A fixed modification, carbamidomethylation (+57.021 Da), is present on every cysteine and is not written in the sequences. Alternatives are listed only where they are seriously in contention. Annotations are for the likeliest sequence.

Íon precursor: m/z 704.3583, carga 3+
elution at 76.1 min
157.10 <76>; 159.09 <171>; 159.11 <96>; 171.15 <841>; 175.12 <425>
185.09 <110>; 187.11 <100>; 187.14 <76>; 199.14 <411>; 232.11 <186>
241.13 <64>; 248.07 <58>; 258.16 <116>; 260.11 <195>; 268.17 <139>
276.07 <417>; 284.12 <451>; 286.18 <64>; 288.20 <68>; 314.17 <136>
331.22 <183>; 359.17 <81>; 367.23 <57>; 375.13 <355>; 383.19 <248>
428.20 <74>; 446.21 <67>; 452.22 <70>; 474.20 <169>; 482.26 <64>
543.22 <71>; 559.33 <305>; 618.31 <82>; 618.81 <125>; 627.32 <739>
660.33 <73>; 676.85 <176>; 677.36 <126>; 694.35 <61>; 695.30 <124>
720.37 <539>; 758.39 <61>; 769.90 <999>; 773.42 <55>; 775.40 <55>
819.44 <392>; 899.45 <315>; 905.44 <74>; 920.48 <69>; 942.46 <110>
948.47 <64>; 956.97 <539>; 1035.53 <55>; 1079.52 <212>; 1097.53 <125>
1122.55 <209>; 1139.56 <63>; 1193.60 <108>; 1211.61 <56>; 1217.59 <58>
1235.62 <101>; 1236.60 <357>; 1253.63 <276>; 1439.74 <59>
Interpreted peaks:
175.12	y(1)
331.22	y(2)
559.33	y(4)
775.40	y(6)
1253.63	y(10)
627.32	y(10)++
676.85	y(11)++
1439.74	y(12)
720.37	y(12)++
769.90	y(13)++
819.44	y(14)++
899.45	y(15)++
956.97	y(16)++
199.14	b(2)
314.17	b(3)
474.20	b(4)
758.39	y(6)-NH3
905.44	y(7)-NH3
1235.62	y(10)-H2O
1236.60	y(10)-NH3
618.31	y(10)-H2O++
618.81	y(10)-NH3++
171.15	a(2)
286.18	a(3)
446.21	a(4)
157.10	int PS-CO
159.11	int VS-CO
185.09	int PS
187.11	int VS
232.11	int CV-CO
248.07	int DC-CO
260.11	int CV
276.07	int DC
359.17	int CVV
375.13	int VDC
695.30	int PSFFTD
Proposed sequence: VVDCVVSVPSFFTDVERR
Confidence: 0.99
Other possibilities: none found
Molecular formula: C93H147N25O29S
Calculated mass: 2110.0517 Da
Precursor mass error: +0.6 ppm
Bond coverage: 11 of 17
Protein: Uncharacterized protein (DPMN_113168, A0A9D4KHY8)
Residues: 139-156
Residues the ladder does not order: P9-F12, T13-D14, V15-E16

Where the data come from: The biological material was derived from Dreissena polymorpha. The sample was digested using trypsin. The instrument used was Q Exactive.